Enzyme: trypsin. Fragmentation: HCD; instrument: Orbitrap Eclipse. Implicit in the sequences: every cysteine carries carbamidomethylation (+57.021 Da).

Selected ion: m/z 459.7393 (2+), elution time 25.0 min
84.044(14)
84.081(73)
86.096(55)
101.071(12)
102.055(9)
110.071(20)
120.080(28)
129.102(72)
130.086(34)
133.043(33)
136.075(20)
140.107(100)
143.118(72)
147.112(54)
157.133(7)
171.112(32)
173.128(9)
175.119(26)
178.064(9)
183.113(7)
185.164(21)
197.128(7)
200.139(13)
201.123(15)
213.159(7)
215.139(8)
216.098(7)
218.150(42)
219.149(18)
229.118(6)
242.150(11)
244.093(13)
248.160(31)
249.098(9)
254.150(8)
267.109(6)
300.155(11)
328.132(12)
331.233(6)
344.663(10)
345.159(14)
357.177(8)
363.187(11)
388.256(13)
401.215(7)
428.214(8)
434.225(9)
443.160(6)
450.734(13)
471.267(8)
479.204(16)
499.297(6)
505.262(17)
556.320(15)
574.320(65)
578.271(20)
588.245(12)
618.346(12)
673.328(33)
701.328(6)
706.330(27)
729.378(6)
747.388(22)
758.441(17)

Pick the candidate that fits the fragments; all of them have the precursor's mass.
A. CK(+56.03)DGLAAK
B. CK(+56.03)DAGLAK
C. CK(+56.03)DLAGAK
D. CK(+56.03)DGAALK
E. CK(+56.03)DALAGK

Answer: B
How many b and y ions does each candidate match? 6 for A, 9 for B, 6 for C, 6 for D and 5 for E.

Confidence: 90%
Peak annotations: immonium K-17 (84.081), immonium L/I (86.096), y1-18 (129.102), y1-17 (130.086), a1 (133.043), y1 (147.112), y2-18 (200.139), y2-17 (201.123), y2 (218.150), AGL internal (242.150), DAG internal (244.093), b2-17 (328.132), y3 (331.233), b2 (345.159), DAGL internal (357.177), y4 (388.256), K(+56.03)DAG internal (428.214), b3-17 (443.160), prec-18^2 (450.734), y6 (574.320), b5 (588.245), b6 (701.328), y7 (758.441)